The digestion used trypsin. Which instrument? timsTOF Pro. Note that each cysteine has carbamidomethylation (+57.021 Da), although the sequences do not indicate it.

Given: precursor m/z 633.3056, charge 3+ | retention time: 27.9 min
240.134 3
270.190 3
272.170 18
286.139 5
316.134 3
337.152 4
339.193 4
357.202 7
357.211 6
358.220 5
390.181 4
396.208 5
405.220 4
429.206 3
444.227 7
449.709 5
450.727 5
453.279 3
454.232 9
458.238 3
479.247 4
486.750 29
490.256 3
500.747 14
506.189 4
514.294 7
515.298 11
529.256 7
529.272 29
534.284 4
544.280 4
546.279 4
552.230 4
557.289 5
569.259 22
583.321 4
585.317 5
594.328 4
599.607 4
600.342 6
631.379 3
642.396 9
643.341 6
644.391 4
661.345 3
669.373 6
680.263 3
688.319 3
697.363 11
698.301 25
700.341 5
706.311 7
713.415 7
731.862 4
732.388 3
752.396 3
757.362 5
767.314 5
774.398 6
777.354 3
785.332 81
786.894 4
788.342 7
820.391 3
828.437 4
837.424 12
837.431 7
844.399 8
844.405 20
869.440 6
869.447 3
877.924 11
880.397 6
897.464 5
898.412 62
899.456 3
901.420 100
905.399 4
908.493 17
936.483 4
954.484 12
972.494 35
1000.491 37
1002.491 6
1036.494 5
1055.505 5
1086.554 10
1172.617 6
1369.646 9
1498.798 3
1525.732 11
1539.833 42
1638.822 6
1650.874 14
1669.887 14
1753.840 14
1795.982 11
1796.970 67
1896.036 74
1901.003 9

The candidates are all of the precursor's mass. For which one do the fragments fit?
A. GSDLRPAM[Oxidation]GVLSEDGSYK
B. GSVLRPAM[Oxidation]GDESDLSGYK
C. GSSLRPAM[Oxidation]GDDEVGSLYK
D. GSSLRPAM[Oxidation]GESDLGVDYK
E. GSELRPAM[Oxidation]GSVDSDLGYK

Candidate A. Number of matched b and y ions: 17 for A, 8 for B, 3 for C, 3 for D and 1 for E.

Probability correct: 99%
Annotated peaks:
454.232,y4
569.259,y5
698.301,y6
785.332,y7
898.412,y8
449.709,y8^2+
1369.646,y13
1525.732,y14
1638.822,y15
1753.840,y16
529.272,b5
697.363,b7
844.399,b8
901.420,b9
1000.491,b10
500.747,b10^2+
557.289,b11^2+
552.230,y5-NH3
767.314,y7-H2O
880.397,y8-H2O
1036.494,y10-H2O
837.424,b9-CH4SO
669.373,a7
972.494,a10
270.190,internal-LR
316.134,internal-PAM[Oxidation]
357.211,internal-GVLS